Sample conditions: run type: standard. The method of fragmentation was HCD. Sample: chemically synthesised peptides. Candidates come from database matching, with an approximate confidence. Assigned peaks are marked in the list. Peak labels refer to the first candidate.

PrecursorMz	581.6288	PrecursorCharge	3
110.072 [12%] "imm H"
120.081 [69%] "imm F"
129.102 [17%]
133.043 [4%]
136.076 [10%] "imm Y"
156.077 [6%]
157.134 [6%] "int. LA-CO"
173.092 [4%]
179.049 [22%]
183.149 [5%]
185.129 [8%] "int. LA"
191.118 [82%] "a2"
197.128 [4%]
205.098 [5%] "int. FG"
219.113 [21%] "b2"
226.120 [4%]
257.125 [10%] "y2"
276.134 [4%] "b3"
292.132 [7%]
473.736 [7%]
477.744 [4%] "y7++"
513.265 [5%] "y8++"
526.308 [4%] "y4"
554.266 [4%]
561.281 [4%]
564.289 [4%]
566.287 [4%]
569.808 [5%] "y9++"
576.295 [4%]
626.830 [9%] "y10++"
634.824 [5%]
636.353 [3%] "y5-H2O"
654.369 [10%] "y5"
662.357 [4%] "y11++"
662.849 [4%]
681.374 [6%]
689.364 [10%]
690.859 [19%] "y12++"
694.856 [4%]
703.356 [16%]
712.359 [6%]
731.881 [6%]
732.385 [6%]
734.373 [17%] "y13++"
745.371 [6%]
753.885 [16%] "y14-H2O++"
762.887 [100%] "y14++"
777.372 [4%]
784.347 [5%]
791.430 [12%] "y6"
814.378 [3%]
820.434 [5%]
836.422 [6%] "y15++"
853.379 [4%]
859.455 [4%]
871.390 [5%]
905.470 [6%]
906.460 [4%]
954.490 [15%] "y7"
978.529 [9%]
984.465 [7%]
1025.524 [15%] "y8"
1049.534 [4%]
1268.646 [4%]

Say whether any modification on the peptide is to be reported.
None.

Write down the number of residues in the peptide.
16 residues long.

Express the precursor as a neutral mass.
Multiplying (m/z − 1.00728) by 3 gives a neutral mass of 1741.865 Da.

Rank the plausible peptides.
AFGSGANLAYHQRIHT
Estimated confidence: high
Other contenders: nothing close

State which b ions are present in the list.
b2 and b3.

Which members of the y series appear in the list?
y2, y4, y5, y6, y7, y8, y9, y10, y11, y12, y13, y14 and y15.

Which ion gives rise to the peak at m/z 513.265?
Identity of m/z 513.265: y8++ - the last 8 residues (AYHQRIHT), charge 2+.

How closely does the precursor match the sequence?
The m/z should be 581.6289 in theory, so the error is -0.2 ppm.